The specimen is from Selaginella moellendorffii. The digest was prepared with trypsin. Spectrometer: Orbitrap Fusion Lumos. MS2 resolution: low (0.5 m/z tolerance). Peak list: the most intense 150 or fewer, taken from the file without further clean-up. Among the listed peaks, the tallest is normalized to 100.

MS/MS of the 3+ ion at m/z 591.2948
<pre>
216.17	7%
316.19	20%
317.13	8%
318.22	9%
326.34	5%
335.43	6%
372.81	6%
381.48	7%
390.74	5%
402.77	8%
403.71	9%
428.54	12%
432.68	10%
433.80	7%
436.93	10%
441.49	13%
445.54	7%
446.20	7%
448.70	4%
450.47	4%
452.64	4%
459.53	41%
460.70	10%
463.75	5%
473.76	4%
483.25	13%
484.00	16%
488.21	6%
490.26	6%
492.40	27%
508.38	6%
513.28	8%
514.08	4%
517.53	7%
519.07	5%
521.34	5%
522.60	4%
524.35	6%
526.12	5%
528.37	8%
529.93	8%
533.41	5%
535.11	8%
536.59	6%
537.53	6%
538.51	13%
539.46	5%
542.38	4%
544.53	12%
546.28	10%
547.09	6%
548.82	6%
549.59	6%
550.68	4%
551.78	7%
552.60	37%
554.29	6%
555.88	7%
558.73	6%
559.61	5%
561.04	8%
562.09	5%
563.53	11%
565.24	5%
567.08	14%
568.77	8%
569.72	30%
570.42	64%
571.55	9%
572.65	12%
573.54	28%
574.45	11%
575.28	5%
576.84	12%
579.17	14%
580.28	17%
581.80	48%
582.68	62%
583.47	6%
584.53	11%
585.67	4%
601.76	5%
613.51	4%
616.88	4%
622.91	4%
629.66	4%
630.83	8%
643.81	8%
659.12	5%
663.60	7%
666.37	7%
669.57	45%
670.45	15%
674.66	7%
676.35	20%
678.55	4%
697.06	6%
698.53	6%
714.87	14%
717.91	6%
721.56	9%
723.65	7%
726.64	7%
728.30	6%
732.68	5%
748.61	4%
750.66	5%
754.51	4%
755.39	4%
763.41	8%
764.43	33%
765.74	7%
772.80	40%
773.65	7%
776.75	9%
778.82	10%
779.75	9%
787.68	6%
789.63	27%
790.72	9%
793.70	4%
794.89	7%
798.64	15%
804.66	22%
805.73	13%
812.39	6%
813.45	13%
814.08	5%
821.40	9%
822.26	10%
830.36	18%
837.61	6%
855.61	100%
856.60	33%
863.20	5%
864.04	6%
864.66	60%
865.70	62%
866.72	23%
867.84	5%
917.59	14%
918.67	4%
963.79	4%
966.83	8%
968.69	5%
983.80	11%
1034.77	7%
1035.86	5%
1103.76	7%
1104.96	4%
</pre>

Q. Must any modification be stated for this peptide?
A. Negative.

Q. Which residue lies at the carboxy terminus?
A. K = lysine.

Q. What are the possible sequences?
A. LDFHYIQGEVEFFK (confidence 0.99)

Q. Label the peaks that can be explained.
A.
ion	m/z
y7	855.61
y4	570.42
y5	669.57
b7 2+	459.53
y12 2+	772.80
b9 2+	552.60
y7 M+1	856.60
b6	789.63
y8 2+	492.40
b13-H2O 2+	804.66
b5	676.35
y13 2+	830.36
y6	798.64
y5 M+1	670.45
b7	917.59
b13 2+	813.45
y3	441.49
y7 2+	428.54
y8	983.80
y4 M+1	571.55
b6 M+1	790.72
b4	513.28
b9	1103.76
b7 M+1	918.67
b9 M+1	1104.96

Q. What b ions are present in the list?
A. b4, b5, b6, b7, b9 and b13.